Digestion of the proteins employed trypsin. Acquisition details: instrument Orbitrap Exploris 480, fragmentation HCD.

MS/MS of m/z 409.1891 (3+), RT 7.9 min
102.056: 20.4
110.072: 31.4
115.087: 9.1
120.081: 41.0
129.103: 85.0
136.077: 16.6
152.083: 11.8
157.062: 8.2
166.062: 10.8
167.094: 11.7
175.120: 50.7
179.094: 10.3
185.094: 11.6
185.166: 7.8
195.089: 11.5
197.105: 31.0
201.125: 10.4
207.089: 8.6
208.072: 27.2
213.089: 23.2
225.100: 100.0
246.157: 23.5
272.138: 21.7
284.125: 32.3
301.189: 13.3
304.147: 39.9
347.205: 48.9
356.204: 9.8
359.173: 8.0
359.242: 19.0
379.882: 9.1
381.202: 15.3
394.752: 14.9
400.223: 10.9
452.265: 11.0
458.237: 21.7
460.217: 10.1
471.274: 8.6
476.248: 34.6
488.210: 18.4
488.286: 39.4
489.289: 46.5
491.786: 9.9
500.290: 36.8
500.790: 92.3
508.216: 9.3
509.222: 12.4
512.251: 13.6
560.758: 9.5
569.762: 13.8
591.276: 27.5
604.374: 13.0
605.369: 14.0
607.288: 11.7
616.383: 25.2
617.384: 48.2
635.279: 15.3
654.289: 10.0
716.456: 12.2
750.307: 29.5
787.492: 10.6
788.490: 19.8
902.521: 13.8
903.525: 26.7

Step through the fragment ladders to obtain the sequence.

Taking the precursor at m/z 409.1891 with its charge of 3+, we get a neutral mass of 1224.545 Da.

y-ion series, C-terminus onward, starting at 19.018 (water plus a proton):
y1 175.120: +156.102 = R
y2 246.157: +71.037 = A
y3 347.205: +101.048 = T
y4 476.248: +129.043 = E
y5 591.276: +115.028 = D
The last y ion falls 634.28 short of MH+, which corresponds to a gap of unknown composition

In the b series, reading runs from the N-terminus and begins at a proton (1.007):
b 488.210: +487.203 = a gap of unknown composition
b 635.279: +147.069 = F
b 750.307: +115.028 = D

Result: (487.203 Da)FDETAR, incomplete where a mass is shown.

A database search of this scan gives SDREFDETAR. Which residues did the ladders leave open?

487.203: SDRE, 487.203 by calculation
Total: 1224.537 Da calculated, 1224.545 Da from the precursor.

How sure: 99%
Peak identities:
imm(E): 102.06
imm(F): 120.08
y1: 175.12
y2: 246.16
y3: 347.21
y4-H2O: 458.24
a4: 460.22
y4: 476.25
b4: 488.21
y8(2+): 512.25
y9-H2O(2+): 560.76
y9(2+): 569.76
y5: 591.28
b5: 635.28
b6: 750.31
Probably mixed in: SHPDAVKEALR/3 at m/z 408.22, with b2 225.10, y3 359.24, y4 488.29, b5 508.22, b6 607.29, y5 616.38